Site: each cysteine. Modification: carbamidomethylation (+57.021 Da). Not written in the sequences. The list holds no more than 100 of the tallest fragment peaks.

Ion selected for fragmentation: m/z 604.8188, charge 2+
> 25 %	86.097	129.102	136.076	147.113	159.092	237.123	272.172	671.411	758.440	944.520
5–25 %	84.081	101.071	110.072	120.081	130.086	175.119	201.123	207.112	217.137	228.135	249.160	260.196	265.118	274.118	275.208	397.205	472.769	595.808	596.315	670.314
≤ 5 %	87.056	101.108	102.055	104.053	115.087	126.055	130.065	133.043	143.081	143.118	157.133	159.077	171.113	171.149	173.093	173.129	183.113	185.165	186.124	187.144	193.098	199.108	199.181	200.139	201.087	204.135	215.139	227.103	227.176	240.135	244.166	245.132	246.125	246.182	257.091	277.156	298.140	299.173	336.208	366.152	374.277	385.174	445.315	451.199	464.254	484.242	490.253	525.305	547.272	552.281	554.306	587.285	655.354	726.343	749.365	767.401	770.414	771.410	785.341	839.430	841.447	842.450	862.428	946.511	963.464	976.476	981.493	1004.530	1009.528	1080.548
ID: TYWSPEAVKK
ID confidence: 0.99
Backbone bonds with an ion: 7 of 9 | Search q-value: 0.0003 | Order not fixed by the main ion series: T1-Y2, P5-E6
Fragment annotation: K-NH3 immonium 84.08 | K immonium 101.11 | E immonium 102.06 | y1-H2O 129.10 | y1-NH3 130.09 | Y immonium 136.08 | internal AV-CO 143.12 | y1 147.11 | W immonium 159.09 | internal AV 171.11 | internal EA-CO 173.09 | internal PE-CO 199.11 | internal EA 201.09 | internal PE 227.10 | a2 237.12 | internal WS-CO 246.13 | b2 265.12 | internal WS 274.12 | y2 275.21 | internal PEA 298.14 | y6^2 336.21 | y3 374.28 | internal SPEA 385.17 | internal PEAV 397.21 | y4 445.32 | b3 451.20 | y8-NH3^2 464.25 | internal PEAVK 525.31 | parent-H2O^2 595.81 | parent-H2O^2+i 596.32 | y6 671.41 | y7 758.44 | y8 944.52

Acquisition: enzyme=trypsin.